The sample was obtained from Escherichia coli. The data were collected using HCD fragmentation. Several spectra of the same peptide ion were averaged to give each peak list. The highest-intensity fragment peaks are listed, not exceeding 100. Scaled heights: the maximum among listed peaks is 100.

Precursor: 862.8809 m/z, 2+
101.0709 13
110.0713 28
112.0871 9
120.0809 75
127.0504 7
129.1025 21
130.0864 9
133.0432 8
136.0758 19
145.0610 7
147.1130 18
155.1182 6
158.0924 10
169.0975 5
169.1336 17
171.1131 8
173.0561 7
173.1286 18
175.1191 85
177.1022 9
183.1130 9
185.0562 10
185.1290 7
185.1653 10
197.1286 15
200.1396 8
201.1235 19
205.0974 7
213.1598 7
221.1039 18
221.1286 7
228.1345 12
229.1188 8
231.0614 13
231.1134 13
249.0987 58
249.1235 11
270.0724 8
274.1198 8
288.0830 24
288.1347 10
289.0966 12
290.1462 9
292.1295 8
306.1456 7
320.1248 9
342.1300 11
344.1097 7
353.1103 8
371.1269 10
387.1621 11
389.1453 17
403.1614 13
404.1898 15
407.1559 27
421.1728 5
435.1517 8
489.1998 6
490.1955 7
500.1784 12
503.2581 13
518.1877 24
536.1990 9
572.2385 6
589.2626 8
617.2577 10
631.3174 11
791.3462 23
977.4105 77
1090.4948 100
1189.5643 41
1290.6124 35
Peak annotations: y1 175.12, y2 290.15, y3 404.19, y4 503.26, y5 631.32, y6 791.35, y8 977.41, y9 1090.49, y10 1189.56, y11 1290.61, b2 231.06, b3 288.08, b4 435.15, b5 536.20, y1-NH3 158.09, y3-NH3 387.16, b3-H2O 270.07, b5-H2O 518.19, b6-H2O 617.26, a4 407.16, internal N(+0.98)G-CO 145.06, internal N(+0.98)G 173.06, internal TV-CO 173.13, internal GF-CO 177.10, internal TV-H2O 183.11, internal VL-CO 185.17, internal QV-CO 200.14, internal TV 201.12, internal GF 205.10, internal VL 213.16, internal FT-CO 221.13, internal QV 228.13, internal LD 229.12, internal FT-H2O 231.11, internal FT 249.12, internal GFT-H2O 288.13, internal C(+57.02)Q 289.10, internal GFT 306.15, internal N(+0.98)GF 320.12, internal N(+0.98)GFT 421.17, imm Q 101.07, imm R-NH3 112.09, imm F 120.08, imm C(cam) 133.04
Match: DN(+0.98)GFTVLDAC(+57.02)QVNDR - very high
Mods: deamidation on N2 and carbamidomethylation on C10
Formula: C70H109N21O28S
Monoisotopic mass: 1723.7472 Da
Matched intensity: 70%
Bond coverage: 12 of 14
Source protein: Agmatinase (speB, P60651)
Stretches of unproven order: D1-N2, D8-A9